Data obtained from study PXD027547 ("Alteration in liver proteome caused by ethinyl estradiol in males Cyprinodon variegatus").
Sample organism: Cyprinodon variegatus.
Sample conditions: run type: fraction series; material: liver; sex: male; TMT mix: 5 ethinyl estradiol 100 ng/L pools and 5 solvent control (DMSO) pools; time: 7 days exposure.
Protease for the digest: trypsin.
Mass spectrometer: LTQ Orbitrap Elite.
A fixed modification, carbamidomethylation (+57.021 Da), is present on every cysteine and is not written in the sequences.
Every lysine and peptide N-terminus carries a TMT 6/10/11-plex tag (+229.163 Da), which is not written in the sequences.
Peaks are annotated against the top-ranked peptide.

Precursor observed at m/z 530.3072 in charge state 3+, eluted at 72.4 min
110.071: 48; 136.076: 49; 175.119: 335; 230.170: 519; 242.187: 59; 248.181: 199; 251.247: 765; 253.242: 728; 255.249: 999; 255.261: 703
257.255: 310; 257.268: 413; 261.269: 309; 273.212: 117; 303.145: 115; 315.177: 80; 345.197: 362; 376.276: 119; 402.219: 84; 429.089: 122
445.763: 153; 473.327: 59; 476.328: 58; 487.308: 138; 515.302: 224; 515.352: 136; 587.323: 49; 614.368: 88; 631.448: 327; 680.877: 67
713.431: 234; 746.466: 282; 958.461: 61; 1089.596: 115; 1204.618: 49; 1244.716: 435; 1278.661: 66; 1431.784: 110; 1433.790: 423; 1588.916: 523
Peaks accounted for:
y1	175.119
cleaved tag	230.170
b1	345.197
b2	402.219
a3	487.308
b3	515.302
y2-17	515.352
b4	614.368
y3	631.448
y4	746.466
b7	958.461
y9	1244.716
Assignment: DGLVNDDVKR
P(correct): 0.99
Close rivals: -
Precursor mass error: +0.7 ppm | Explained intensity: 30% | Neutral mass: 1587.900 Da | Specificity: one end was not made by the enzyme